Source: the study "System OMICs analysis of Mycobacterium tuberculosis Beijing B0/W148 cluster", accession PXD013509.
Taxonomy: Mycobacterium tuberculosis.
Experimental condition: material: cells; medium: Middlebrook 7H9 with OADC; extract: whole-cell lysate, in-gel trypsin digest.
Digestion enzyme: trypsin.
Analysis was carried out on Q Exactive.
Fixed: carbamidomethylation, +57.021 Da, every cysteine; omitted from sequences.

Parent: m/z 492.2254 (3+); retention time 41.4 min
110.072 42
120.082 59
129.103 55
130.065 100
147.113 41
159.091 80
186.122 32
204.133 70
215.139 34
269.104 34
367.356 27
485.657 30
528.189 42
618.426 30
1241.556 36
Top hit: HMGSDWSIEIDGK [0.90]
Modifications: none; Monoisotopic mass: 1473.6558 Da; Bonds covered: 4 of 12; Source protein: Chaperone protein DnaK (dnaK, P9WMJ9); Protein's organism: Mycobacterium tuberculosis; Measured neutral mass: 1473.654 Da; Order not shown by the fragments: H1-M2, G3-D5, W6-D11
Assigned peaks:
159.09  imm W
204.13  y(2)
129.10  y(1)-H2O
528.19  b(5)
110.07  imm H
147.11  y(1)
269.10  b(2)
186.12  y(2)-H2O